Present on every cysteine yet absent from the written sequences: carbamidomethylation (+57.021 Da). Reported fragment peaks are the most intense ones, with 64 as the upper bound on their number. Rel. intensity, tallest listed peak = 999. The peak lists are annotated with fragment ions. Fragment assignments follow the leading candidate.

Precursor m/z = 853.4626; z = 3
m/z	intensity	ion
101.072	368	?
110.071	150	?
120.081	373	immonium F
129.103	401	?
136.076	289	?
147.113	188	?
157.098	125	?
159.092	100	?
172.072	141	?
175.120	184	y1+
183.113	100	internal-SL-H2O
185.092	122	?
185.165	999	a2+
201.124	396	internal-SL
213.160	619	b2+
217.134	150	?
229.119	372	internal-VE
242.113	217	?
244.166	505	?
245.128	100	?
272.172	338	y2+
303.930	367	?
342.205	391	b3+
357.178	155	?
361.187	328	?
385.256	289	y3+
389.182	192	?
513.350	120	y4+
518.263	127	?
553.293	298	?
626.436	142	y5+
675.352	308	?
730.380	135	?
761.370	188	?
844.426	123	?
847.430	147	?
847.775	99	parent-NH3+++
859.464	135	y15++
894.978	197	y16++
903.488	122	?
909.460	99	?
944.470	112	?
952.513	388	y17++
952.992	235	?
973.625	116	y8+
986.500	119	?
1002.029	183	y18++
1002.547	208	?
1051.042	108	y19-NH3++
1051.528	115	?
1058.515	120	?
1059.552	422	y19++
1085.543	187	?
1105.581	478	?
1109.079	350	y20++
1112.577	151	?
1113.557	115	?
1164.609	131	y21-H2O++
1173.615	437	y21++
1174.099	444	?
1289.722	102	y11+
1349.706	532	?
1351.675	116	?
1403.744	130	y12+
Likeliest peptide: IVEVDVDANSLNSNDTFVLKLPR - 0.90
Modified residues: none
Precursor mass error: +10.6 ppm
Share of listed intensity explained: 46%
Backbone bonds with an ion: 15 of 22
Protein match: Scinderin (Scin, Q60604)
Location: 525-547
Protein's organism: Mus musculus
Neutral mass: 2557.366 Da

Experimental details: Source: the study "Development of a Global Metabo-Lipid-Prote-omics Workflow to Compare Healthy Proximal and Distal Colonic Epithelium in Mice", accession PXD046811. Material from Mus musculus was analysed. Experimental condition: genotype: wild type; health: healthy. Enzyme: trypsin. Instrument = Q Exactive HF-X; fragmentation = HCD.